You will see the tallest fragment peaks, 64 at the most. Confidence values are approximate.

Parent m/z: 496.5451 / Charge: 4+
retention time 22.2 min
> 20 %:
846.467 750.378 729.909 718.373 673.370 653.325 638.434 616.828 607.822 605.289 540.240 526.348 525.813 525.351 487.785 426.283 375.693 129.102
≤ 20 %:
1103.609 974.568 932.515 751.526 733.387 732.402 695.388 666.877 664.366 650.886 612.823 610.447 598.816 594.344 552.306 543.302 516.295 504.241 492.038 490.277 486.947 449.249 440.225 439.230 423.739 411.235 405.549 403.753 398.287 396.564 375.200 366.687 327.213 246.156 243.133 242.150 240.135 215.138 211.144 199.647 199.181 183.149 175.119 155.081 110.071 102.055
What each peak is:
- y1 +R, 175.119
- y2 +A, 246.156
- y3 +E, 375.200
- y4 +E, 504.241
- y5 +T, 605.289
- y6 +L, 718.373
- y7 +K, 846.467
- y7++, 423.739
- y8 +K, 974.568
- y8++, 487.785
- y9 +E, 1103.609
- y9++, 552.306
- y10++ +E, 616.828
- y11++ +L, 673.370
- y11+++, 449.249
- y12++ +L, 729.909
- y12+++, 486.947
- b3 +ARV, 327.213
- b4 +V, 426.283
- b5 +V, 525.351
- b6 +L, 638.434
- b7 +L, 751.526
- y9-H2O++, 543.302
- y10-H2O++, 607.822
- y11-H2O++, 664.366
- a4, 398.287
- p-H2O++++, 492.038
- int. LT, 215.138
- int. LE, 243.133
- imm. E, 102.055
Possible peptides:
1. ARVVVLLEEKKLTEEAR (0.99)
PTMs: none
Chemical formula: C87H155N25O27
Calculated mass: 1982.1524 Da
Matched intensity: 52%
Bonds covered: 14 of 16
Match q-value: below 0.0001
Protein match: Uncharacterized protein (Amuc_1473, B2UL22)
Taxon: Akkermansia muciniphila
Neutral mass: 1982.151 Da
Order not shown by the fragments: A1-V3
Probably mixed in: AGIPLSYDR/2 at m/z 496.26, with b3 242.150, y4 540.240, y5 653.325, y6 750.378

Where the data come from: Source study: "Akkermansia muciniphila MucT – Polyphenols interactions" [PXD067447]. Sample source (organism): Akkermansia muciniphila ATCC BAA-835. The sample was digested using trypsin. Run on Orbitrap Exploris 480, fragmented with HCD.